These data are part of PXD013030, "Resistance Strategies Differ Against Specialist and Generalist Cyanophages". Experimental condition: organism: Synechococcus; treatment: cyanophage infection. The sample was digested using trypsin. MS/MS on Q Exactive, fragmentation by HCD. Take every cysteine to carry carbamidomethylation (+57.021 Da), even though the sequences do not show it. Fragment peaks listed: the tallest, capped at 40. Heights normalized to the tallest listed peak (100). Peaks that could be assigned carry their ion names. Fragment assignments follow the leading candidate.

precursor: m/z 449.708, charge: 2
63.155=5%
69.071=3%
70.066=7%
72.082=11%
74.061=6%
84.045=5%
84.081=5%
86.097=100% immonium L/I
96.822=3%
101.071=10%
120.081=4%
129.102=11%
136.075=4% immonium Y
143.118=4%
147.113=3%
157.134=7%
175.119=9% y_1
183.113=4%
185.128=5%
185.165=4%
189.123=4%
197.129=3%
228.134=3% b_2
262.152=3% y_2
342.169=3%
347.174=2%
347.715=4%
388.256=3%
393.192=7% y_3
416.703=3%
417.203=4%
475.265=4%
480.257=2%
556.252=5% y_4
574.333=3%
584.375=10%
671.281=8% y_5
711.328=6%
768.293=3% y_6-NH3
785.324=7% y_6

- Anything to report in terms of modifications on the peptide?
  No, none.

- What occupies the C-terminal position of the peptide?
  R (arginine).

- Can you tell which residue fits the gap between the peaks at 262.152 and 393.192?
  Spacing 131.040 -> methionine (M), residue mass 131.040.

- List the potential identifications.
  INDYMSR
Confidence in the match: 99%

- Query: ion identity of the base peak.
  m/z 86.097 is labelled immonium L/I, which refers to the immonium ion of leucine or isoleucine.

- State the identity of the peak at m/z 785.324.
  The peak at m/z 785.324 is the ion y_6, which here means the last 6 residues (NDYMSR), charge 1+.

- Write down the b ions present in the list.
  b2.